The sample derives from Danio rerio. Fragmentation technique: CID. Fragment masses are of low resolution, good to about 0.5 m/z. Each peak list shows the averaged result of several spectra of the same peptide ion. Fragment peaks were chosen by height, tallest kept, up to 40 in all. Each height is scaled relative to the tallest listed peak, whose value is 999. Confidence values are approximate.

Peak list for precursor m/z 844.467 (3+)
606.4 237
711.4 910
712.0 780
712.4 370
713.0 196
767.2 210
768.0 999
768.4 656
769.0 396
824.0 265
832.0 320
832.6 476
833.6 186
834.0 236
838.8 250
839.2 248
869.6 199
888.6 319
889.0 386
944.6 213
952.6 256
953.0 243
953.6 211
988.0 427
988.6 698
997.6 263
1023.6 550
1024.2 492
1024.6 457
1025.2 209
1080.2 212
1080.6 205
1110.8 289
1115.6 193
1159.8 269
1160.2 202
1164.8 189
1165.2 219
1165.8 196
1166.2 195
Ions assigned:
y14^2: 768.0
y13^2: 711.4
y19^2: 1023.6
y18^2: 988.0
y15^2: 832.0
y16^2: 888.6
b11: 1110.8
b10: 997.6
y17^2: 952.6
precursor-H2O^3: 838.8
y11^2: 606.4
b17^2: 944.6
y20^2: 1080.2
b9: 869.6
b22^2: 1164.8
Match: LTSALAAQLQIPIQFEYANGVVGK
Estimated probability: 90%
Mods: none
Chemical formula: C116H187N29O34
Explained intensity: 41%
Stretches of unproven order: L1-A4, P12-I13, Q14-Y17, A18-V22, G23-K24